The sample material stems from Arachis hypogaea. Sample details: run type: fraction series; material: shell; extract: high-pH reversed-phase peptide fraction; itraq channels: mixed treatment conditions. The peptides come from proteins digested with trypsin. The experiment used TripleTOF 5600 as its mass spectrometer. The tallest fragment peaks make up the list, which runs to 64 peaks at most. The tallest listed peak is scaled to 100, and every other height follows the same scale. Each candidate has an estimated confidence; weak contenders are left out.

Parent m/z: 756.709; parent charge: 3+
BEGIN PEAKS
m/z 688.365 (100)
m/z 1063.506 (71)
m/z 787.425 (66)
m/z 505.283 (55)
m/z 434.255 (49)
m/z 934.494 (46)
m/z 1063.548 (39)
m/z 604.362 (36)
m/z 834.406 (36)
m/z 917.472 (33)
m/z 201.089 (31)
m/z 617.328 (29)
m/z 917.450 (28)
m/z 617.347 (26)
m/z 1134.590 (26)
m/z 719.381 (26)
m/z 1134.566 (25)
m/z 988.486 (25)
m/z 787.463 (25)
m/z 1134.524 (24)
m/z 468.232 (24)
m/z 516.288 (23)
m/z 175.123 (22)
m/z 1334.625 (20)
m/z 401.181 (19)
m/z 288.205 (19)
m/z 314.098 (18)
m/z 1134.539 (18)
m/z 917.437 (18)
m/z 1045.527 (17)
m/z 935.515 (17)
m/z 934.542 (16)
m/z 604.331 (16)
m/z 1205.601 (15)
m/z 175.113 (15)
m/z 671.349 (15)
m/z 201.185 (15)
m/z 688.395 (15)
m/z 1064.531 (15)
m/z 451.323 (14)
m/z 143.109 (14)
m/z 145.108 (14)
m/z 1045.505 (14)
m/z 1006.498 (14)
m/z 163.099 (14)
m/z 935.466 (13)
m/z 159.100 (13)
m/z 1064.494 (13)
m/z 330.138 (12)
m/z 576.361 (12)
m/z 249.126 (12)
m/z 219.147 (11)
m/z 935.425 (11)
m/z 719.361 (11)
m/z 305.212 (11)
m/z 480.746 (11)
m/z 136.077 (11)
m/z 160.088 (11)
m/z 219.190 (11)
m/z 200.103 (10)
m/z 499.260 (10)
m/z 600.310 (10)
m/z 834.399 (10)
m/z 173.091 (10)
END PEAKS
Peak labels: 288.205 y2 +LR, 516.288 y4 +NN, 617.328 y5 +T, 688.365 y6 +A, 934.494 y8 +FV, 1063.548 y9 +E, 1134.590 y10 +A, 434.255 b1 +[iTRAQ8plex]-E, 505.283 b2 +A, 604.362 b3 +V, 719.381 b4 +D, 834.406 b5 +D, 935.466 b6 +T, 1006.498 b7 +A, 1063.506 b8 +G, 1134.566 b9 +A, 1205.601 b10 +A, 1334.625 b11 +E, 499.260 y4-17, 600.310 y5-17, 671.349 y6-17, 917.472 y8-17, 1045.527 y9-18, 917.450 b6-18, 988.486 b7-18, 1045.505 b8-18, 576.361 a3, 173.091 int TA, 200.103 int AGA, 330.138 int TNN, 305.212 cleaved tag
Peptide call: [iTRAQ8plex]-EAVDDTAGAAEFVATNNLR
Assignment confidence: 0.99
Not ruled out: nothing close
Molecular formula: C89[13C]7H154N27[15N]O35
Calculated mass: 2267.1337 Da
Explained intensity: 59%
Protein: Arogenate dehydratase (Ahy_B03g068622, A0A445AAH7)
Location: 247-265
Protein's organism: Arachis hypogaea